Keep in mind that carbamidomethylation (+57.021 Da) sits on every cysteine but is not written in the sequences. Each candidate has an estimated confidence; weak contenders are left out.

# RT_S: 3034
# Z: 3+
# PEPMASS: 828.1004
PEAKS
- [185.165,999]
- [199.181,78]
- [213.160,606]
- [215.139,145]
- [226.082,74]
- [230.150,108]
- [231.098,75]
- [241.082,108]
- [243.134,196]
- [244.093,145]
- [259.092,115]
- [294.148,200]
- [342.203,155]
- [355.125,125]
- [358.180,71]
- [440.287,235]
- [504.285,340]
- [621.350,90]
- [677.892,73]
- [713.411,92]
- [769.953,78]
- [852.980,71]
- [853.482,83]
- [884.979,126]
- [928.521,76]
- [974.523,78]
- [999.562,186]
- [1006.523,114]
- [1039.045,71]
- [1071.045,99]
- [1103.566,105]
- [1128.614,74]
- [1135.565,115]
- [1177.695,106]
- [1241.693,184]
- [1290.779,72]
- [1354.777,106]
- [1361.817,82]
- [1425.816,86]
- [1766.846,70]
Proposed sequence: VLEENEDDLAILERPLEPLM(ox)K, probability 99%
Formula: C108H180N26O38S
Calculated mass: 2481.2673 Da
Precursor error: +4.9 ppm
Explained intensity: 94%
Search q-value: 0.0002
Species: Coprothermobacter proteolyticus
Stretches of unproven order: V1-L2, N5-E6, R14-E17, P18-L19, M20-K21
Peaks accounted for:
  294.148 y2
  504.285 y4
  999.562 y8
  1128.614 y9
  1241.693 y10
  621.350 y10²⁺
  1354.777 y11
  677.892 y11²⁺
  1425.816 y12
  713.411 y12²⁺
  769.953 y13²⁺
  884.979 y15²⁺
  1006.523 y17²⁺
  1071.045 y18²⁺
  1135.565 y19²⁺
  213.160 b2
  342.203 b3
  230.150 y2-CH4SO
  440.287 y4-CH4SO
  1177.695 y10-CH4SO
  1290.779 y11-CH4SO
  1361.817 y12-CH4SO
  852.980 y15-CH4SO²⁺
  974.523 y17-CH4SO²⁺
  1039.045 y18-CH4SO²⁺
  1103.566 y19-CH4SO²⁺
  185.165 a2
  215.139 LE-CO internal
  226.082 EN-H2O internal
  231.098 EE-CO internal
  241.082 EE-H2O internal
  243.134 LE internal
  244.093 EN internal
  259.092 EE internal
  358.180 PLM(ox) internal
  853.482 y15-CH4SO²⁺+i

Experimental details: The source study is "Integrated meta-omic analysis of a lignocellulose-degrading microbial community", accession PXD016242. Sample details: organism: SEM1b microbial consortium (Ruminiclostridium thermocellum, Coprothermobacter proteolyticus, Methanothermobacter thermautotrophicus and others); material: cells from culture; medium: spruce cellulose medium; time: 23 h. The proteins were cleaved with trypsin. Instrument used: Q Exactive. Fragmentation used: HCD.